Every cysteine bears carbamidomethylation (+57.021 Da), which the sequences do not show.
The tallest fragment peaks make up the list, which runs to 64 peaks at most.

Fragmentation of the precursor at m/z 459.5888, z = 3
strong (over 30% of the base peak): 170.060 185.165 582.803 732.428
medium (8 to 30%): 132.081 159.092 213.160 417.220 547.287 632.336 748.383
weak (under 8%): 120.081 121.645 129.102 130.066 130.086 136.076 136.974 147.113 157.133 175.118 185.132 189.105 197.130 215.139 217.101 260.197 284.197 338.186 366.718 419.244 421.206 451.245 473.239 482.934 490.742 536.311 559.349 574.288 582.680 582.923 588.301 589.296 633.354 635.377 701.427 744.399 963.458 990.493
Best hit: LVAIVDVIDQNR and a sodium ion in place of a proton (+21.982 Da), position not fixed by the fragments
Match confidence: fairly high
Lower-ranked matches: none
Neutral mass: 1375.745 Da
Peak annotations: {"175.118": "y1", "417.220": "y3", "744.399": "y6", "490.742": "y8²⁺", "547.287": "y9²⁺", "582.803": "y10²⁺", "632.336": "y11²⁺", "213.160": "b2", "284.197": "b3", "633.354": "b6", "732.428": "b7", "963.458": "y8-NH3", "574.288": "y10-NH3²⁺", "185.165": "a2", "421.206": "internal AIVD[Cation:Na]"}

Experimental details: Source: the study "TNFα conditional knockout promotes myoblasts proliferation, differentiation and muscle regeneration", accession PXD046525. Taxon: Mus musculus. Sample details: material: primary myoblasts; genotype: floxed control (Tnf flox); time: 2 days differentiation; extract: nuclear protein fraction. Enzyme used for proteolysis: trypsin. Mass spectrometer Orbitrap Exploris 480, fragmentation HCD.